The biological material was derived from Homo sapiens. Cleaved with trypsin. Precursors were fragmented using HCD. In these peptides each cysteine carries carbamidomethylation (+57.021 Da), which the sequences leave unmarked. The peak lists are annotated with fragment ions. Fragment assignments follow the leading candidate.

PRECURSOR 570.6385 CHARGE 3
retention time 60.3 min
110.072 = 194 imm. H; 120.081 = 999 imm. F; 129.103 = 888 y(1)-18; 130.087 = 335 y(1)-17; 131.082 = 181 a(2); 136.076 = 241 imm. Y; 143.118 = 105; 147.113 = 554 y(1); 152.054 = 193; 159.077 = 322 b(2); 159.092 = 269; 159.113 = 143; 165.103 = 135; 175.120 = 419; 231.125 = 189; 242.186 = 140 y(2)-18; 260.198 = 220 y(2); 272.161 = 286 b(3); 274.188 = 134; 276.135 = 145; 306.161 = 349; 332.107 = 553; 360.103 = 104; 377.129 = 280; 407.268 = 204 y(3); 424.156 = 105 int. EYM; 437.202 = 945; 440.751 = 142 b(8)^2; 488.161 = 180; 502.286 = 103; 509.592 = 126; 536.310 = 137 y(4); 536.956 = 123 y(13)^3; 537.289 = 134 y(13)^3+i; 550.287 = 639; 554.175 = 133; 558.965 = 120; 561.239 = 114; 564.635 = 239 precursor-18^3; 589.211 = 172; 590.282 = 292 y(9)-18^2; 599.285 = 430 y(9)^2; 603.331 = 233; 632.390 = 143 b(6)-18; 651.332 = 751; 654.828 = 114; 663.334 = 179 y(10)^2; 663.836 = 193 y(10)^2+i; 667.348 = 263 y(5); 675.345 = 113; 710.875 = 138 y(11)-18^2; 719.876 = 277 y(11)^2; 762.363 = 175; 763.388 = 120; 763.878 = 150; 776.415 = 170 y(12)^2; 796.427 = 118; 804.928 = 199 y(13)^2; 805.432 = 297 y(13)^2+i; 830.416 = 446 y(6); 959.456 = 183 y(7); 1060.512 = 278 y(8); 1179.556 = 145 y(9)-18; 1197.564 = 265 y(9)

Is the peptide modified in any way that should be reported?
No modifications to list.

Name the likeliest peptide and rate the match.
TGLIKHTEYMEFLK, 99%